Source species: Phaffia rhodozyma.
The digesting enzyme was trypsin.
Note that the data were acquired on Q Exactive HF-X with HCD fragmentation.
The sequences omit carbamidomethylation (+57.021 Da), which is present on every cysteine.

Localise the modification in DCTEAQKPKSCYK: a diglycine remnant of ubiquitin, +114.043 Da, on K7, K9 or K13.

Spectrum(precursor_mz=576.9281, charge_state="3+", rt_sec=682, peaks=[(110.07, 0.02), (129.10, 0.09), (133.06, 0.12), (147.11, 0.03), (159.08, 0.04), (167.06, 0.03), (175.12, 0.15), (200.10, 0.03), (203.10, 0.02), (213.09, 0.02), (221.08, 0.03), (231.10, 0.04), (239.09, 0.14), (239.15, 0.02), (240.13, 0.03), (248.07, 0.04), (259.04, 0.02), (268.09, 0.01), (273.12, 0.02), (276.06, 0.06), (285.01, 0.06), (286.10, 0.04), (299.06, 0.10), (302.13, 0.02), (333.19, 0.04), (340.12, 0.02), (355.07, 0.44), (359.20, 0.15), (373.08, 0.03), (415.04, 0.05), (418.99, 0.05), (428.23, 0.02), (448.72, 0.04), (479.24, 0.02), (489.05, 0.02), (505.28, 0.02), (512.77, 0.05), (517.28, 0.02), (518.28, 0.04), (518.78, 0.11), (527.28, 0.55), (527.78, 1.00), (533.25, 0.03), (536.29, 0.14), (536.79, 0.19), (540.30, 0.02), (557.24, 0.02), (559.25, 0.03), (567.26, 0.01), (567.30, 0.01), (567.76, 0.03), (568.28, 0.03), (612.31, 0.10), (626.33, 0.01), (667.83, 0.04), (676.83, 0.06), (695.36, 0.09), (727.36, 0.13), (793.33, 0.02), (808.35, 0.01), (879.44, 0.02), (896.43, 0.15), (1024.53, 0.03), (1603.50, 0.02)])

With the modification at K9, the peptide reads DCTEAQKPK[GG]SCYK. The assignment to K9 agrees with y(6)(2+) at 448.72 and y(6) at 896.43, while the assignment to K7 does not. y(1) at 147.11 and y(4) at 557.24 can be explained by K9 but not by K13.

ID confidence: almost certain
Fragment annotation: 129.10 -> y(1)-H2O; 147.11 -> y(1); 248.07 -> a(2); 276.06 -> b(2); 448.72 -> y(6)(2+); 512.77 -> y(7)(2+); 557.24 -> y(4); 568.28 -> y(8)-NH3(2+); 612.31 -> y(9)(2+); 667.83 -> y(10)-H2O(2+); 676.83 -> y(10)(2+); 727.36 -> y(11)(2+); 896.43 -> y(6); 1024.53 -> y(7)